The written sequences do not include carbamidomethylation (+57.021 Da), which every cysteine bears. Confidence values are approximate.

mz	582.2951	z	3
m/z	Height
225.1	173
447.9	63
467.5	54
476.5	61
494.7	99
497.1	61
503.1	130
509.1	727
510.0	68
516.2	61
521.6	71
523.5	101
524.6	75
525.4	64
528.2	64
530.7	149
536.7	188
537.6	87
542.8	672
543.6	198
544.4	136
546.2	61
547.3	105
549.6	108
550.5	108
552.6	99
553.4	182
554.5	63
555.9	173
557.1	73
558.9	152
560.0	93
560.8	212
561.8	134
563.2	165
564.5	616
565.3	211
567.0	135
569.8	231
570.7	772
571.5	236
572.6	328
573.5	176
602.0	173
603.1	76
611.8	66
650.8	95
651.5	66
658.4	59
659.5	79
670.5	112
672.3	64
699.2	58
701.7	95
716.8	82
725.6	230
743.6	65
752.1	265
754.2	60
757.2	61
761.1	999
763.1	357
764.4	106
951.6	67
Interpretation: SHANIGTIGHVDHGKTT (0.99)
PTMs: none
Theoretical neutral mass: 1743.8652 Da
Precursor mass error: -1.0 ppm
Share of listed intensity explained: 40%
Backbone bonds with an ion: 12 of 16
Protein's organism: Bacillus subtilis
Termini: one end was not made by the enzyme
Fragment assignments:
y15^2: 761.1
b15^3: 509.1
b16^3: 542.8
b15^2: 763.1
y14^2: 725.6
y16^3: 553.4
b2: 225.1
b12^2: 602.0
b6-17: 563.2
b13^2: 670.5
b5: 523.5
b10^2: 494.7
y9: 951.6
y12^2: 611.8
y8^2: 447.9
y7: 757.2
y9^2: 476.5
y6: 658.4

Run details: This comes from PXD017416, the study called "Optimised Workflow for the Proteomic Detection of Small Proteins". The analysed material came from Bacillus subtilis subsp. subtilis str. 168. Digestion of the proteins employed trypsin. Fragmentation = CID. Fragment tolerance: 0.5 m/z.